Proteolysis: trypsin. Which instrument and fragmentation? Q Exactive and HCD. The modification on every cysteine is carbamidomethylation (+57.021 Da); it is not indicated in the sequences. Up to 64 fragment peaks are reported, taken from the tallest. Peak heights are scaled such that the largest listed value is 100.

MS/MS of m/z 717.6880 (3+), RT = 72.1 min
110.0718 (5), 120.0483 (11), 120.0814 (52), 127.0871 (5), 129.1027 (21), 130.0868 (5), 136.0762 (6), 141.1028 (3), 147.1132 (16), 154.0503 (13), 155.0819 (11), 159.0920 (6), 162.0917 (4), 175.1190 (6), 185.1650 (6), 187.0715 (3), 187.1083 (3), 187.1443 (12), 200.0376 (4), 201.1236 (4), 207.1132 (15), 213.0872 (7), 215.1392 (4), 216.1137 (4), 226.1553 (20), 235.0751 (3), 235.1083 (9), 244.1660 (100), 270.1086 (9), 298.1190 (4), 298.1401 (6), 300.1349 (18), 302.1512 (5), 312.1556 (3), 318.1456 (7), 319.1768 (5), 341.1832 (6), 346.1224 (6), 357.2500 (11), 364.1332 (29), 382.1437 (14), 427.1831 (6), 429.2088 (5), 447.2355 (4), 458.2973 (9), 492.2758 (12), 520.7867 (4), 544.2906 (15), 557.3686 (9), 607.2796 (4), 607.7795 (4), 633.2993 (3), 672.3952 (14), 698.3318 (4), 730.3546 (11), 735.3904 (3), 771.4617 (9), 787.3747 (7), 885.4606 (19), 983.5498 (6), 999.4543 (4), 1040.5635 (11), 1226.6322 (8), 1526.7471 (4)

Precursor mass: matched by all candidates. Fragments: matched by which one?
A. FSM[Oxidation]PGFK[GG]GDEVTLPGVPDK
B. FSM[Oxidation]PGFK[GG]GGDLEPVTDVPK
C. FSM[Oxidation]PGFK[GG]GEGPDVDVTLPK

FSM[Oxidation]PGFK[GG]GEGPDVDVTLPK, option C. Matched ions (b and y): 5 for A, 6 for B and 15 for C.

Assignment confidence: secure
Marked peaks:
Imm-F 120.0814
PG-CO internal 127.0871
y1-H2O 129.1027
y1-NH3 130.0868
y1 147.1132
PG internal 155.0819
GE internal 187.0715
TL-CO internal 187.1443
VT internal 201.1236
a2 207.1132
PD internal 213.0872
TL internal 215.1392
y2-H2O 226.1553
SM[Oxidation] internal 235.0751
b2 235.1083
y2 244.1660
GPD internal 270.1086
PGF internal 302.1512
PDV internal 312.1556
b3-CH4SO 318.1456
y3 357.2500
b3-H2O 364.1332
b3 382.1437
PDVD internal 427.1831
K[GG]GE internal 429.2088
GFK[GG] internal 447.2355
y4 458.2973
y9²⁺ 492.2758
y10²⁺ 520.7867
PGFK[GG] internal 544.2906
y5 557.3686
y6 672.3952
PGFK[GG]GE internal 730.3546
y7 771.4617
y16²⁺ 885.4606
y9 983.5498
y10 1040.5635
y12 1226.6322